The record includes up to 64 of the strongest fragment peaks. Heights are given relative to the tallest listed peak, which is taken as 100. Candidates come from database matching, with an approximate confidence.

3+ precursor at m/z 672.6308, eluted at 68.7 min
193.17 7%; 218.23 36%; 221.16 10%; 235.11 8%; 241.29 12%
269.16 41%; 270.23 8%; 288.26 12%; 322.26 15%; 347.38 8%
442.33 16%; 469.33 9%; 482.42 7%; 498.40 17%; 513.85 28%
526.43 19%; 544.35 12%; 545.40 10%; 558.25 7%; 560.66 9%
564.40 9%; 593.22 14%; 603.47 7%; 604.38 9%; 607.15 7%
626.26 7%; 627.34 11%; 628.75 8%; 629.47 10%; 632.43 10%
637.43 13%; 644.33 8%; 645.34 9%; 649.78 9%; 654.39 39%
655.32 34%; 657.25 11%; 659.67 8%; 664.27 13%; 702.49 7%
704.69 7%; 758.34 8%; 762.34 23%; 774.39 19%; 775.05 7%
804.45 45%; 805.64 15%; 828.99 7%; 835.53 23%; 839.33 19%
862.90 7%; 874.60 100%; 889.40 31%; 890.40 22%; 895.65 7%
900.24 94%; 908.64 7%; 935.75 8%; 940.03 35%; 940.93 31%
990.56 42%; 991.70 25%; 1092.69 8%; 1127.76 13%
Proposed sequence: HMAEYQEHWFYFEAK
Confidence: near certain
Modified residues: none
Calculated mass: 2014.8672 Da
Precursor error: +1.7 ppm
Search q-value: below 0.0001
Species: Mus musculus
Measured neutral mass: 2014.871 Da
Ions assigned:
y2: 218.23
y3: 347.38
y5: 657.25
y6: 804.45
y7: 990.56
y8(2+): 564.40
y9(2+): 628.75
y11(2+): 774.39
y12(2+): 839.33
y13(2+): 874.60
y14(2+): 940.03
y14(3+): 627.34
b2: 269.16
b4: 469.33
b4(2+): 235.11
b5: 632.43
b7: 889.40
b8(2+): 513.85
b12(2+): 835.53
b13(2+): 900.24
b3-H2O: 322.26
y6+i: 805.64
b7+i: 890.40
y7+i: 991.70

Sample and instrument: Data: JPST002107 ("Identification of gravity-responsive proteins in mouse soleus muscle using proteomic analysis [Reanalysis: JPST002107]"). This one is from Mus musculus. The sample: strain: C57BL/6J; material: soleus muscle; treatment: spaceflight. The proteins underwent trypsin digestion. Instrument of acquisition: LTQ Orbitrap Elite. The fragment scans are low resolution (about ±0.5 m/z).